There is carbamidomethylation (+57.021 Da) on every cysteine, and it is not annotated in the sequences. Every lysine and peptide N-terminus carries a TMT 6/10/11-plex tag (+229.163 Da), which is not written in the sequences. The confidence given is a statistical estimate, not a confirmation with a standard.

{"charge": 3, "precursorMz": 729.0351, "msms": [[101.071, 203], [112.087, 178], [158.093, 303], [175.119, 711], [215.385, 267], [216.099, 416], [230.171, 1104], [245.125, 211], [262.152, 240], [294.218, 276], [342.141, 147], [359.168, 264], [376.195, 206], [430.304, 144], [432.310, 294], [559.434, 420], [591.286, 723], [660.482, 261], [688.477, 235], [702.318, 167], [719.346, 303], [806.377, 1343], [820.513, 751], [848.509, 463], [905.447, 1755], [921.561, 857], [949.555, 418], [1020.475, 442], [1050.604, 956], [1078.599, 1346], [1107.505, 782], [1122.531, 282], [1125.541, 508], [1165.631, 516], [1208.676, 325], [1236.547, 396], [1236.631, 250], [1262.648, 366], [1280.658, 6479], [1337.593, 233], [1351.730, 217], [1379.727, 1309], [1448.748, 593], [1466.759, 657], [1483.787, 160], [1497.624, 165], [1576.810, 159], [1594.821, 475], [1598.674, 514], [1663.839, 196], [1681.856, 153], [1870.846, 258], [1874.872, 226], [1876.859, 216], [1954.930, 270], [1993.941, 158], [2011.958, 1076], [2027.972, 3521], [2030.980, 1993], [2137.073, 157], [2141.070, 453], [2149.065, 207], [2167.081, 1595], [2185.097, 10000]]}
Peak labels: [(175.119, "y1 +R"), (262.152, "y2 +S"), (376.195, "y3 +N"), (591.286, "y5 +SQ"), (719.346, "y6 +Q"), (806.377, "y7 +S"), (905.447, "y8 +V"), (1020.475, "y9 +D"), (1107.505, "y10 +S"), (1236.547, "y11 +E"), (1337.593, "y12 +T"), (1497.624, "y13 +C"), (1598.674, "y14 +T"), (294.218, "b1(2+) +K"), (688.477, "b2 +T"), (848.509, "b3 +C"), (949.555, "b4 +T"), (1078.599, "b5 +E"), (1165.631, "b6 +S"), (1280.658, "b7 +D"), (1379.727, "b8 +V"), (1466.759, "b9 +S"), (1594.821, "b10 +Q"), (1681.856, "b11 +S"), (158.093, "y1-17"), (245.125, "y2-17"), (359.168, "y3-17"), (702.318, "y6-17"), (1262.648, "b7-18"), (1448.748, "b9-18"), (1576.810, "b10-18"), (1663.839, "b11-18"), (1993.941, "b14-17"), (559.434, "a1"), (660.482, "a2"), (820.513, "a3"), (921.561, "a4"), (1050.604, "a5"), (1351.730, "a8"), (2185.097, "p"), (216.099, "internal-SQ"), (101.071, "immonium Q"), (112.087, "immonium R-17"), (230.171, "intact tag")]
Likeliest peptide: KTCTESDVSQSQNSR (confidence 99%)
Mods: only the fixed ones; Elemental formula: C81[13C]8H151N25[15N]2O34S; Theoretical neutral mass: 2184.0847 Da; Mass error: -0.5 ppm; Matched intensity: 75%; Source protein: Protein phosphatase EYA4 (EYA4, O95677); Residues: 14-28; Measured neutral mass: 2184.083 Da; Order not shown by the fragments: none

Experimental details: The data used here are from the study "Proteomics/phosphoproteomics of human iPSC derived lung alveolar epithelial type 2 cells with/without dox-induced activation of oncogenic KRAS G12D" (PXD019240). The sample comes from Homo sapiens. Recorded for this sample: strain: iPSC line with NKX2-1 GFP and SFTPC tdTomato reporters; material: iPSC-derived alveolar epithelial type 2 cells; genotype: doxycycline-inducible KRAS G12D in AAVS1; extract: whole proteome; tmt mix: doxycycline vs vehicle. Peptides were produced with trypsin as the protease. The peptides were measured on Q Exactive HF-X. Note that fragments of known charge are reported as if singly charged.